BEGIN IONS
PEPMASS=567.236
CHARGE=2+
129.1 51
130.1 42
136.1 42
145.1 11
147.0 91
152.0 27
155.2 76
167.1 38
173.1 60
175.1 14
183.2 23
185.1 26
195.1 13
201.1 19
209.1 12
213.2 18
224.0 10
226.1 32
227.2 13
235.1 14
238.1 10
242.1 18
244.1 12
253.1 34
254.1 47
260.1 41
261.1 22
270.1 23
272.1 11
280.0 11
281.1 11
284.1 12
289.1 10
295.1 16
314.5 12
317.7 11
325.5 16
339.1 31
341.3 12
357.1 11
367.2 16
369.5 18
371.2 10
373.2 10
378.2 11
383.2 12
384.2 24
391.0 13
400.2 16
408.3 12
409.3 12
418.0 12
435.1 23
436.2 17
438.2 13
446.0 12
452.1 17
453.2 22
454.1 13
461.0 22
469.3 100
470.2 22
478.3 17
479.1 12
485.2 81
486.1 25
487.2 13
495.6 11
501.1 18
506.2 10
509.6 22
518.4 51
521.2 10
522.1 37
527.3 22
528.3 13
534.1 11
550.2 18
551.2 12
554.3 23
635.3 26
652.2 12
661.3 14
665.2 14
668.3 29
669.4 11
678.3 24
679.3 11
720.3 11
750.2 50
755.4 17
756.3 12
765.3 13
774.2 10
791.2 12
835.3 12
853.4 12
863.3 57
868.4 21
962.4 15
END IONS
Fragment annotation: 129.1 (y1-H2O), 147.0 (y1), 183.2 (b2-H3PO4), 242.1 (y2-H2O), 253.1 (a2), 260.1 (y2), 270.1 (b3-H3PO4), 281.1 (b2), 384.2 (b4-H3PO4), 485.2 (y4), 486.1 (y4 13C), 518.4 (precursor-H3PO4²⁺), 554.3 (y5-H3PO4), 652.2 (y5), 668.3 (y6-H3PO4), 669.4 (y6-H3PO4 13C), 755.4 (y7-H3PO4), 853.4 (y7), 868.4 (y8-H3PO4)
Match: S[Phospho]LSNS[Phospho]PQLK
Posterior probability: 95%
Formula: C41H74N12O21P2 | Matched intensity: 27% | Bond coverage: 5 of 8 | From protein: FYVE, RhoGEF and PH domain-containing protein 5 (Fgd5, Q80UZ0) | Protein positions: 455-463 | Species: Mus musculus | Measured neutral mass: 1132.457 Da | Residues the ladder does not order: S1-L2, S3-N4, P6-Q7

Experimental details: The biological source of the sample is Mus musculus. Experimental condition: material: endothelial cells; extract: phosphopeptide enrichment, TiO2. The instrument in this experiment was Orbitrap Fusion Lumos. The fragment scans are low resolution (about ±0.5 m/z).